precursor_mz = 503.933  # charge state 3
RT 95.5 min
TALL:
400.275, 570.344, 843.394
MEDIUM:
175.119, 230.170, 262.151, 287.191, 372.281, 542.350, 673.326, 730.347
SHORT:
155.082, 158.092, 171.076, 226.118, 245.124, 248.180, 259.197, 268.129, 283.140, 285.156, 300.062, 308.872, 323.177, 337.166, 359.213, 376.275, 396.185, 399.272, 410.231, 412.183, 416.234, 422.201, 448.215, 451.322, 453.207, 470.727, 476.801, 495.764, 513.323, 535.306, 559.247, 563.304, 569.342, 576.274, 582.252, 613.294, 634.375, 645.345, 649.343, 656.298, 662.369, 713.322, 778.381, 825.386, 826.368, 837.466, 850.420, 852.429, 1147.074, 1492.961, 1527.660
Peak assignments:
int GP 155.082
y1-NH3 158.092
int P(ox)G 171.076
y1 175.119
int PQ 226.118
intact tag 230.170
y2-NH3 245.124
a1 259.197
y2 262.151
int P(ox)GP 268.129
int GPQ 283.140
b1 287.191
y6++ 337.166
a2 372.281
int P(ox)GPQ 396.185
b2 400.275
int PQGE 412.183
y8++ 422.201
y4 448.215
int P(ox)GPQG 453.207
y9++ 470.727
b3 513.323
a4 542.350
y5-NH3 559.247
b4 570.344
y5 576.274
int P(ox)GPQGE 582.252
y6-NH3 656.298
y6 673.326
y7-NH3 713.322
y7 730.347
y8-H2O 825.386
y8-NH3 826.368
b7 837.466
y8 843.394
Peptide matches:
1. (tmt)-GLP(ox)GPP(ox)GPQGESR	90%
Modifications: a TMT 6/10/11-plex tag on the N-terminus, oxidation on P3 and oxidation on P6; Calculated mass: 1508.7786 Da; Share of listed intensity explained: 83%; Backbone bonds with an ion: 11 of 12; From protein: Collagen alpha-1(XII) chain (COL12A1, Q99715); Neutral mass: 1508.777 Da

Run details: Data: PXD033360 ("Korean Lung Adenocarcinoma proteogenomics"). Sample from Homo sapiens. Cryo-pulverized tissue lysed in 8 M urea, reduced, alkylated, LysC/trypsin digested, TMT 10-plex labelled, high-pH reversed-phase fractionated (24 fractions), nanoLC C18 50 cm, 180 min gradient, Q Exactive DDA HCD. The sample: material: lung tissue; clinical group: never-smoker lung adenocarcinoma without EGFR or ALK alteration; extract: tryptic peptides, high-pH reversed-phase fraction, global proteome; fraction: 7. Protein digestion was performed with trypsin. Fragmentation was carried out by HCD, with Q Exactive as the instrument.